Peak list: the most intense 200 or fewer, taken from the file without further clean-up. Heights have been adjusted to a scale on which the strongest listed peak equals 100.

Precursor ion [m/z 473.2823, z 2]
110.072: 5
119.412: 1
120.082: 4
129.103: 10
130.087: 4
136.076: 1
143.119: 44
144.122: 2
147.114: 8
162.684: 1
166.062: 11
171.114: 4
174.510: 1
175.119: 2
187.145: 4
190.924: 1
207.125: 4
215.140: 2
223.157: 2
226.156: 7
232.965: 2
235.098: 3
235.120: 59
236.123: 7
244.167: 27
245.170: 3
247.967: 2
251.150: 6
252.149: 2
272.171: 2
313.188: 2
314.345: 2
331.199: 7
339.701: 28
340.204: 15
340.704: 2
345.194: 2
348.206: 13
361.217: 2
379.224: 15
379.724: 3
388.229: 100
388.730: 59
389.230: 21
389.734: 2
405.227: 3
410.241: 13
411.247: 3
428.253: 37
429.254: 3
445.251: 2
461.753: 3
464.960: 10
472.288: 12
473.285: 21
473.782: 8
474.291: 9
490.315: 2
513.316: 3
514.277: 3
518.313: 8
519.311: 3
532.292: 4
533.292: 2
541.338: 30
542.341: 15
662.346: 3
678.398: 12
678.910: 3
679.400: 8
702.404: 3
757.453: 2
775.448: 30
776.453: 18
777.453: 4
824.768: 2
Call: GLPHLPSPK (prob. 99%)
Modified residues: none; Chemical formula: C44H72N12O11; Residues whose order the peaks leave open: G1-L2
Marked peaks:
147.11: y1
244.17: y2
331.20: y3
428.25: y4
541.34: y5
678.40: y6
339.70: y6++
775.45: y7
388.23: y7++
171.11: b2
405.23: b4
518.31: b5
702.40: b7
129.10: y1-H2O
130.09: y1-NH3
226.16: y2-H2O
313.19: y3-H2O
410.24: y4-H2O
379.22: y7-H2O++
143.12: a2
490.32: a5
473.29: prec++
207.13: internal-PH-CO
223.16: internal-HL-CO
235.12: internal-PH
251.15: internal-HL
348.21: internal-LPH
532.29: internal-PHLPS
110.07: imm H
144.12: a2 isotope
236.12: internal-PH isotope
245.17: y2 isotope
340.20: y6++ isotope
340.70: y6++ 2nd isotope
379.72: y7-H2O++ isotope
388.73: y7++ isotope
389.23: y7++ 2nd isotope
389.73: y7++ 3rd isotope
411.25: y4-H2O isotope
429.25: y4 isotope
473.78: prec++ isotope
533.29: internal-PHLPS isotope
542.34: y5 isotope
679.40: y6 isotope
776.45: y7 isotope
777.45: y7 2nd isotope

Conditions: Sample organism: Homo sapiens. MS/MS fragmentation: HCD.